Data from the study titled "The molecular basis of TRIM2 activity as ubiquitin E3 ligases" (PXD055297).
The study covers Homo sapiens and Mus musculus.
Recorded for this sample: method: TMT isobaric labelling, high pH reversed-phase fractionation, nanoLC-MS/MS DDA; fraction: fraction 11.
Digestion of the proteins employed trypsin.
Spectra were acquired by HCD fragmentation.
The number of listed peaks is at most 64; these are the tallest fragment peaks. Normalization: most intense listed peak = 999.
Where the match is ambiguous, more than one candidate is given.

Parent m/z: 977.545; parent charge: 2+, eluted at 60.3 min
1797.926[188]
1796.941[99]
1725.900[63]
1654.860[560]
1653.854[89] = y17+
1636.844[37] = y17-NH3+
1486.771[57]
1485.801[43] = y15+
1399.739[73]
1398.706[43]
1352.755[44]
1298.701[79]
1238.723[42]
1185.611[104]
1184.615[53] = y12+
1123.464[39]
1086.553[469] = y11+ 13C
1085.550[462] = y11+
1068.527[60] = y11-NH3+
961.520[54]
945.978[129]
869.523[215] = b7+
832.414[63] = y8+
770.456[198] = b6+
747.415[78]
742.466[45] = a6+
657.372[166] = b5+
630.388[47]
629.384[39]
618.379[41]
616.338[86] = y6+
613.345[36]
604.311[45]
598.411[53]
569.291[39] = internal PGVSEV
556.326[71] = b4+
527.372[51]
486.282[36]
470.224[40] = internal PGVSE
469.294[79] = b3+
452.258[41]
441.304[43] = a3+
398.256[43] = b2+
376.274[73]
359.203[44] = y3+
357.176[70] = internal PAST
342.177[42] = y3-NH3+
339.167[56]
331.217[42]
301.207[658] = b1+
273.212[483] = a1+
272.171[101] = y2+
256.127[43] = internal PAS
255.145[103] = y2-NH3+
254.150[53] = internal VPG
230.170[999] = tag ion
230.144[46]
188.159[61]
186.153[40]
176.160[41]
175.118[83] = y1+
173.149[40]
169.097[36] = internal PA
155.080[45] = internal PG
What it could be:
  (+229.16)-APASTLVPGVSEVSASPR, 0.99
Modifications: a TMT 6/10/11-plex tag on the N-terminus | Calculated monoisotopic mass: 1953.0734 Da | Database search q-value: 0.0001 | Precursor neutral mass: 1953.075 Da | Residues the ladder does not order: P8-V10, S11-E12, V13-A15